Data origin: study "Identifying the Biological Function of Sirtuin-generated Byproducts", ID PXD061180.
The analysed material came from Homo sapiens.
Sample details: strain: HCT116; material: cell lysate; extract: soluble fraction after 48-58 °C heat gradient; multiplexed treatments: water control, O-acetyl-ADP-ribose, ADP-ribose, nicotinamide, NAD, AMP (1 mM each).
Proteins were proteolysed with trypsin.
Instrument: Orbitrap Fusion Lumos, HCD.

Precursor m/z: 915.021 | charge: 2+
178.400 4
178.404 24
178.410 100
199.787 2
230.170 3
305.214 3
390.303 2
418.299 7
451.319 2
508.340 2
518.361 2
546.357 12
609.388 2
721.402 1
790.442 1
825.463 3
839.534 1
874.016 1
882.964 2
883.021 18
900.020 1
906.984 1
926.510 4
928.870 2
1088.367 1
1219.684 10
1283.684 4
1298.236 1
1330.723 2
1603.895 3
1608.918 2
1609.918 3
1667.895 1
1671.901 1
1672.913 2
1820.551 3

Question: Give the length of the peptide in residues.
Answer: Residues: 11.

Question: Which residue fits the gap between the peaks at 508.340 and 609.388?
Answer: Observed 101.048, residue mass 101.048, matched to threonine (T).

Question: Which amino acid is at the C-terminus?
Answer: K, lysine.

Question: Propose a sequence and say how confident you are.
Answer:
- (+304.21)-LQPM(+15.99)ITSETGK(+304.21) | 99%

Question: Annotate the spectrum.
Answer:
whole tag: 305.21
a1: 390.30
b1: 418.30
y1: 451.32
y2: 508.34
a2: 518.36
b2: 546.36
y3: 609.39
y4-NH3: 721.40
b4: 790.44
y5: 825.46
b5-CH4SO: 839.53
prec-CH4SO++: 883.02
y6: 926.51
y9-CH4SO: 1219.68
y9: 1283.68

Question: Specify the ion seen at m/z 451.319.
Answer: The ion y1 accounts for m/z 451.319: the last residue (K), charge 1+.

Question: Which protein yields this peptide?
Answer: Serum response factor (SRF, P11831), residues 202 to 212.

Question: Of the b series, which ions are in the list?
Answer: b1, b2 and b4.

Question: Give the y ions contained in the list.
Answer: y1, y2, y3, y5, y6 and y9.